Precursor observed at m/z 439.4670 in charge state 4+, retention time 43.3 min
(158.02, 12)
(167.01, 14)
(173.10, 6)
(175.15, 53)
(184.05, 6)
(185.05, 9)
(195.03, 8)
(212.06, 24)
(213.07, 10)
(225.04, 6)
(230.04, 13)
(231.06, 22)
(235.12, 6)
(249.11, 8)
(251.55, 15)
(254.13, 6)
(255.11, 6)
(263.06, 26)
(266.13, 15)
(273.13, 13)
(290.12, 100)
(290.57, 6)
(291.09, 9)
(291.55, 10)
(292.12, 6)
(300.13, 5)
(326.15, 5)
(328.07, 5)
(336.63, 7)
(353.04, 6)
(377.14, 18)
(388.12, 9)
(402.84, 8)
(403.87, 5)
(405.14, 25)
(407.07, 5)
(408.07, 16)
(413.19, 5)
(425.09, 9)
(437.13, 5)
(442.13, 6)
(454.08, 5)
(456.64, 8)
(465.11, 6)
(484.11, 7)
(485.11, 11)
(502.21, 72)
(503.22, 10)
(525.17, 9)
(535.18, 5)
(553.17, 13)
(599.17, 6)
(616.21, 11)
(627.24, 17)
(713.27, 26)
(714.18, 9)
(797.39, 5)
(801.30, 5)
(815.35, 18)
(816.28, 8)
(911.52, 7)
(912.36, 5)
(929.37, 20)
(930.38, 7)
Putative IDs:
#1 KHSTVFDNLPNPDDR (confidence 0.99)
PTMs: none | Chemical formula: C75H115N23O26 | Calculated monoisotopic mass: 1753.8384 Da | Precursor mass error: +0.3 ppm | Share of listed intensity explained: 62% | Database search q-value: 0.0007
Peak labels: 158.02 (y1-NH3); 175.15 (y1); 249.11 (b2-NH3); 251.55 (y4++); 266.13 (b2); 273.13 (y2-NH3); 290.12 (y2); 353.04 (b3); 388.12 (y3-NH3); 405.14 (y3); 408.07 (b7++); 437.13 (b4-NH3); 454.08 (b4); 465.11 (b8++); 484.11 (y4-H2O); 502.21 (y4); 503.22 (y4 13C); 535.18 (b5-H2O); 553.17 (b5); 599.17 (y5-NH3); 616.21 (y5); 627.24 (b11++); 713.27 (y6); 714.18 (y6 13C); 797.39 (b7-H2O); 815.35 (b7); 816.28 (b7 13C); 929.37 (b8); 930.38 (b8 13C)

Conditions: The enzyme used for digestion was trypsin. The fragmentation method was HCD. Expect fragment mass errors of up to 0.5 m/z.